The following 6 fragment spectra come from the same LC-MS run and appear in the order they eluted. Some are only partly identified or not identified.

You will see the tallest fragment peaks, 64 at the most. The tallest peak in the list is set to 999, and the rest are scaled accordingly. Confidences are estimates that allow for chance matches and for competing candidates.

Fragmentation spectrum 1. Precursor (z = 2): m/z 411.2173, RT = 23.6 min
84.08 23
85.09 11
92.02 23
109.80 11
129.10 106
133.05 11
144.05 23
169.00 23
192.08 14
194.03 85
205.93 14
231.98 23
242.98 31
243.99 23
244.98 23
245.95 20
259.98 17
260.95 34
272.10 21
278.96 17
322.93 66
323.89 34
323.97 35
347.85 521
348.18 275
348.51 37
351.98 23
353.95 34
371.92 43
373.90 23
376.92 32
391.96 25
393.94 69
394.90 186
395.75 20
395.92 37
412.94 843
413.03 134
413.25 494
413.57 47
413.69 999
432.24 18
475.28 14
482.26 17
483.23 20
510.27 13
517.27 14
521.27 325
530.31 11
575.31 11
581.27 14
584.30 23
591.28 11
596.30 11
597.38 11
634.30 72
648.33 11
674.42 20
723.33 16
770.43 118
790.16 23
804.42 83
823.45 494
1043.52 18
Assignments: none
Matches: no reliable match

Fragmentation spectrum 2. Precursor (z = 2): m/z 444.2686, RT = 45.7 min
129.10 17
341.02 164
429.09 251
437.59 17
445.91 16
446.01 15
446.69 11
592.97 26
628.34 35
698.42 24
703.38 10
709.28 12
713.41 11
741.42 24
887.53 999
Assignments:
  628.34 b6+
  741.42 b7+
  129.10 y1-H2O+
  887.53 p+
Matches:
- AETRLGLK (prob. 0.55)

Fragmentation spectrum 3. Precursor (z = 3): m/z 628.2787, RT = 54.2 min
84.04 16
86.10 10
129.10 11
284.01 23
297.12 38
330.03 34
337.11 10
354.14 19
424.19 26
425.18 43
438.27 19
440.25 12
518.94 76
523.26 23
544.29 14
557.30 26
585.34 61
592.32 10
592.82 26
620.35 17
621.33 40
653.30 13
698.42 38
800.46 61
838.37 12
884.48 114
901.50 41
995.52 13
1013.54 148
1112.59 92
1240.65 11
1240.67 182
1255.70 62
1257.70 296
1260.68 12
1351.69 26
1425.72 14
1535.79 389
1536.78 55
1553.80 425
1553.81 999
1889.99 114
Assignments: none
Matches: no peptide assigned

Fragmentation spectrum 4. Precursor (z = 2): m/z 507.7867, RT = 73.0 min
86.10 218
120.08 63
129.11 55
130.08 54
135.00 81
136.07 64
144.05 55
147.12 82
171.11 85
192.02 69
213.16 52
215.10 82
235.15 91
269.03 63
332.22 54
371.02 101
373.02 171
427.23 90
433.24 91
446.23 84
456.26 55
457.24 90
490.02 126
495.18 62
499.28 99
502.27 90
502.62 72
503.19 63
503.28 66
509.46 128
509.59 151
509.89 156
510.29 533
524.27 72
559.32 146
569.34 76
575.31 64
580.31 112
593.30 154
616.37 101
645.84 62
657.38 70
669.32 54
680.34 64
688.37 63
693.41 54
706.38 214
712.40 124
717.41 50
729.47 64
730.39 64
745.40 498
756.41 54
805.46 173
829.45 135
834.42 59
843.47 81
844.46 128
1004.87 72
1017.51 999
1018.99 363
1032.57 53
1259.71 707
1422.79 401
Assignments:
  446.23 y4+
  559.32 y5+
  745.40 y6+
  844.46 y7+
  171.11 b2+
  456.26 b4+
  569.34 b5+
  499.28 p-NH3++
  86.10 imm L/I
Matches:
- GLVWLSPSR (prob. 0.55)

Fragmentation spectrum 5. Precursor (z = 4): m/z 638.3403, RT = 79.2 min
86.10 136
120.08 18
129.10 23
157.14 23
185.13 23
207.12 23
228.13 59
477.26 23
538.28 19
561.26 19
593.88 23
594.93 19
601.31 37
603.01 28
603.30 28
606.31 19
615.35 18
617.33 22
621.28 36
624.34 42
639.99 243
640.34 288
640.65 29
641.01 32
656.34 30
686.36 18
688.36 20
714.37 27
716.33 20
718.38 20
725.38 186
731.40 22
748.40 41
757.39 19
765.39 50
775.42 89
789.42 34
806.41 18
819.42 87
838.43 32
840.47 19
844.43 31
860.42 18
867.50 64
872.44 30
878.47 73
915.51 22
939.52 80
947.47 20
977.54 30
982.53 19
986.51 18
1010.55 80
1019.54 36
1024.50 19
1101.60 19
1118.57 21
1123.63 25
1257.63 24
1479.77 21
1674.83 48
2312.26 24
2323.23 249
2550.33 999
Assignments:
  477.26 y5+
  624.34 y6+
  725.38 y7+
  939.52 y9+
  1010.55 y10+
  1123.63 y11+
  2323.23 y22+
  228.13 b2+
  806.41 b15++
  129.10 y1-H2O+
  2550.33 p+
  86.10 imm L/I
  120.08 imm F
Matches:
- VQLEGVDDRADKTIATLTFSGVSK (prob. 0.90)

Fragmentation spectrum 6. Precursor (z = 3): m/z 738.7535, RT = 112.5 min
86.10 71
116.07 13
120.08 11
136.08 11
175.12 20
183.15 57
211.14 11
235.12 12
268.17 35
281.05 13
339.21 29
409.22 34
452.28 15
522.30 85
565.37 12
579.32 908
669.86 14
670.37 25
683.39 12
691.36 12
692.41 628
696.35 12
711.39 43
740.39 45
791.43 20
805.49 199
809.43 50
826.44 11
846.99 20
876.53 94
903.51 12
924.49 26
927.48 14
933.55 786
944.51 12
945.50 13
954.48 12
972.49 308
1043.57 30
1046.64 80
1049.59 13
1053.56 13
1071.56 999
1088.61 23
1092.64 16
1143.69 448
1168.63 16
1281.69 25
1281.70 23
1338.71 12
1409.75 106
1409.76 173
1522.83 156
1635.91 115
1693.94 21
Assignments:
  175.12 y1+
  409.22 y3+
  522.30 y4+
  579.32 y5+
  692.41 y6+
  805.49 y7+
  876.53 y8+
  933.55 y9+
  1046.64 y10+
  1143.69 y11+
  696.35 b7+
  809.43 b8+
  972.49 b9+
  1071.56 b10+
  1168.63 b11+
  1281.70 b12+
  1338.71 b13+
  669.86 b13++
  1409.76 b14+
  1522.83 b15+
  1635.91 b16+
  846.99 b17++
  903.51 b18++
  791.43 b8-H2O+
  954.48 b9-H2O+
  1053.56 b10-H2O+
  1043.57 a10+
  183.15 internal-PI-CO
  211.14 internal-PI
  268.17 internal-PIG
  565.37 internal-PIGAIL
  86.10 imm L/I
  120.08 imm F
  136.08 imm Y
Matches:
- FGGVPHTLYVPIGAILGIYAR (prob. 0.99)

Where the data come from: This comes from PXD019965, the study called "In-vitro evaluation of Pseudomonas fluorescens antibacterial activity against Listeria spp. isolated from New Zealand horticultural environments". The specimen is from Pseudomonas fluorescens. Cleavage enzyme: trypsin. Tandem mass spectra were obtained on TripleTOF 6600.